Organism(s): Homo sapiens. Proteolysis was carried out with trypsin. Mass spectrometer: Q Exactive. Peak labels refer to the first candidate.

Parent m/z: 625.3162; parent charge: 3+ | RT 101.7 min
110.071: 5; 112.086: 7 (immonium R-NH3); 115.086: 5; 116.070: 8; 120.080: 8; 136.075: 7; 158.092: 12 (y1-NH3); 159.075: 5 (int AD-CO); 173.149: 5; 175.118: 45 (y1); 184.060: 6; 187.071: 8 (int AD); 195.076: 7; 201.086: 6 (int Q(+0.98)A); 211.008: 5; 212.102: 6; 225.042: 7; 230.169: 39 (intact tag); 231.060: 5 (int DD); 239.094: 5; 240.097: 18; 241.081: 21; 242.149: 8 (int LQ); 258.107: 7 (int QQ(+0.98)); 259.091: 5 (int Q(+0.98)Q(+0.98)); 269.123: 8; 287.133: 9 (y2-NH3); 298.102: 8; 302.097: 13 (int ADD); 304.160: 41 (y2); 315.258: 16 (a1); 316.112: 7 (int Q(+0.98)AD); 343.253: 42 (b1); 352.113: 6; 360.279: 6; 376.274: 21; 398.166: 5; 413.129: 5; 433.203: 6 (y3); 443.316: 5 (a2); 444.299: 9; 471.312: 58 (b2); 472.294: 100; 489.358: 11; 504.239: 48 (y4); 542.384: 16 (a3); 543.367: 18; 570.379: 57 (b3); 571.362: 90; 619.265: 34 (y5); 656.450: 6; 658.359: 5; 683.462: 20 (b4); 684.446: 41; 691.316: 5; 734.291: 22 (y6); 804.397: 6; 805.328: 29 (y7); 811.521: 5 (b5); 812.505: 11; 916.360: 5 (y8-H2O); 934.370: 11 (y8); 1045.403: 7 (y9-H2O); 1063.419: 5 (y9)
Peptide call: (+229.16)-IQVLQQ(+0.98)Q(+0.98)ADDAEER (confidence 0.55); alternatively (+229.16)-IQ(+0.98)VLQQQ(+0.98)ADDAEER (confidence 0.25); alternatively (+229.16)-IQVLQ(+0.98)QQ(+0.98)ADDAEER (confidence 0.15)
These differ only in where the modification sits.
Observed mass: 1872.927 Da